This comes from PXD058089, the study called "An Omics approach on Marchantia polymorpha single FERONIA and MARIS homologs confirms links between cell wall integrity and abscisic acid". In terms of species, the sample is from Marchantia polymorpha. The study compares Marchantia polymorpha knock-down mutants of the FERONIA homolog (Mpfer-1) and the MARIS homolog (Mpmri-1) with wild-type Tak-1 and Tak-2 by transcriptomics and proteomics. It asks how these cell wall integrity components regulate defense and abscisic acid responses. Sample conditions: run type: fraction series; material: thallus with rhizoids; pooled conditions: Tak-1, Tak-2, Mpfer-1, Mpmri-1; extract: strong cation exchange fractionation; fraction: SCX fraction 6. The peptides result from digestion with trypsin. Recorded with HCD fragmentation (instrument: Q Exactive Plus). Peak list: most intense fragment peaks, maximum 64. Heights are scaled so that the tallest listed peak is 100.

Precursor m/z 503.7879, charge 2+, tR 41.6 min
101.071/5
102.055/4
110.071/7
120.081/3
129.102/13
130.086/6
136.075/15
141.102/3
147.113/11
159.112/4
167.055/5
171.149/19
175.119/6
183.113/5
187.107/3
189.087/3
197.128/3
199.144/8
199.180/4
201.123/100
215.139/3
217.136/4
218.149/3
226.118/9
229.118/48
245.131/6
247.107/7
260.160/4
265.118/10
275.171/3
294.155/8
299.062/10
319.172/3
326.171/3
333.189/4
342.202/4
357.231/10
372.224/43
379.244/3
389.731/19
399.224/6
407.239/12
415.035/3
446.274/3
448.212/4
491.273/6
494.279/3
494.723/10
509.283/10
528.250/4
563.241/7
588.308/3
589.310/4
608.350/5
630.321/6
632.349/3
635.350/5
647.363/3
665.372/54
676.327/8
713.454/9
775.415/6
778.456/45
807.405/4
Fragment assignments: 147.113 (y1 +K) | 275.171 (y2 +Q) | 372.224 (y3 +P) | 509.283 (y4 +H) | 608.350 (y5 +V) | 665.372 (y6 +G) | 333.189 (y6++) | 778.456 (y7 +L) | 389.731 (y7++) | 446.274 (y8++ +L) | 229.118 (b2 +DL) | 342.202 (b3 +L) | 399.224 (b4 +G) | 635.350 (b6 +VH) | 129.102 (y1-H2O) | 130.086 (y1-NH3) | 491.273 (y4-H2O) | 201.123 (a2) | 226.118 (int. PQ) | 294.155 (int. GVH) | 407.239 (int. LGVH) | 101.071 (immonium Q) | 110.071 (immonium H)
Proposed sequence: DLLGVHPQK
Match confidence: 0.99
Elemental formula: C45H75N13O13; Precursor error: +0.5 ppm; Explained intensity: 65%; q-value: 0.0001; Protein match: Ferredoxin--nitrite reductase, chloroplastic (Mp_3g24720, A0AAF6B4F9); Residues whose order the peaks leave open: none